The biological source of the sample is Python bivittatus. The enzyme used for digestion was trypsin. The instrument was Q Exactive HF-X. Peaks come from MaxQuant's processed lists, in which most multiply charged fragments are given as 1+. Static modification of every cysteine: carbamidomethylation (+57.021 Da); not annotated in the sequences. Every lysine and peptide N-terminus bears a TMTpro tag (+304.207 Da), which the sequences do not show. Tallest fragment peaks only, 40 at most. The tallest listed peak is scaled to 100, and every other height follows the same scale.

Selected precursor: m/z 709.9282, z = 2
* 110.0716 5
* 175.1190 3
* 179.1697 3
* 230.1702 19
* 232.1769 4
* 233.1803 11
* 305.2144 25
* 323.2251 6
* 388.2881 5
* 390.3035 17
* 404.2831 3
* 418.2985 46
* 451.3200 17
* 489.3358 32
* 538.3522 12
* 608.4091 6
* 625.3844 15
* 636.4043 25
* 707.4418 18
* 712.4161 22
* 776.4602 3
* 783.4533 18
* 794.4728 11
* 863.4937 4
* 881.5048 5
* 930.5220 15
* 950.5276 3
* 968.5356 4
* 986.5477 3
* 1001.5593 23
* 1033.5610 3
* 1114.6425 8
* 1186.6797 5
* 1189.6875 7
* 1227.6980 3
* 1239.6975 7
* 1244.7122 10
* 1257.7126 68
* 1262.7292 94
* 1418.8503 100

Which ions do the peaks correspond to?
451.3200  y1 +K
538.3522  y2 +S
625.3844  y3 +S
712.4161  y4 +S
783.4533  y5 +A
930.5220  y6 +F
1001.5593  y7 +A
418.2985  b1 +L
489.3358  b2 +A
636.4043  b3 +F
707.4418  b4 +A
794.4728  b5 +S
881.5048  b6 +S
968.5356  b7 +S
776.4602  b5-H2O
863.4937  b6-H2O
950.5276  b7-H2O
390.3035  a1
608.4091  a3
1418.8503  prec
305.2144  whole tag

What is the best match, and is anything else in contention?
  LAFASSSK (prob. 99%)

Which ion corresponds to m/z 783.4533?
At m/z 783.4533: y5, corresponding to the last 5 residues (ASSSK), charge 1+.

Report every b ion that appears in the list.
b1, b2, b3, b4, b5, b6 and b7.

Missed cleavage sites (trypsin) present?
No missed cleavages.

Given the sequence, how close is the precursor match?
Calc. m/z 709.9286, error -0.5 ppm.